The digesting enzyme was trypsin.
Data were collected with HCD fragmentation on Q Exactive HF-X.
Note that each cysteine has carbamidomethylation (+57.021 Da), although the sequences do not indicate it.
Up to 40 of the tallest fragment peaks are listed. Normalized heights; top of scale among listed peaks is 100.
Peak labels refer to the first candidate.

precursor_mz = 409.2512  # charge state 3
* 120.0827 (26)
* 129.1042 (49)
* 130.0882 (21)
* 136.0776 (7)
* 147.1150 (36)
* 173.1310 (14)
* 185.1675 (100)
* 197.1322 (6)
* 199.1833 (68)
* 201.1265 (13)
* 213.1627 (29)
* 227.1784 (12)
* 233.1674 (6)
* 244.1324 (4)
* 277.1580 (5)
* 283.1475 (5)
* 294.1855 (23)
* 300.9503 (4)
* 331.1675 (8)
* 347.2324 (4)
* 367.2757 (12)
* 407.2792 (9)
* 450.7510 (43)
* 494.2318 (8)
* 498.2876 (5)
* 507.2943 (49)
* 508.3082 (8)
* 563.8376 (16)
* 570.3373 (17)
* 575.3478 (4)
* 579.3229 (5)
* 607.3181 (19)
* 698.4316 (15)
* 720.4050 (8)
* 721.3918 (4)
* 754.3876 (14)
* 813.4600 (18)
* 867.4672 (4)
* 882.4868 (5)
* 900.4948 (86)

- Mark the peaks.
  [(147.1150, "y1"), (294.1855, "y2"), (570.3373, "y4"), (698.4316, "y5"), (813.4600, "y6"), (900.4948, "y7"), (450.7510, "y7 2+"), (507.2943, "y8 2+"), (563.8376, "y9 2+"), (213.1627, "b2"), (129.1042, "y1-H2O"), (130.0882, "y1-NH3"), (277.1580, "y2-NH3"), (882.4868, "y7-H2O"), (498.2876, "y8-H2O 2+"), (185.1675, "a2"), (173.1310, "internal-IS-CO"), (199.1833, "internal-LI-CO"), (201.1265, "internal-IS"), (227.1784, "internal-LI"), (244.1324, "internal-DK"), (331.1675, "internal-SDK"), (494.2318, "internal-SDKY"), (120.0827, "imm. F"), (136.0776, "imm. Y")]

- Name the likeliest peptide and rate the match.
  VLISDKYLFK
How sure: 0.99

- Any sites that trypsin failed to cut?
  1, namely after K6.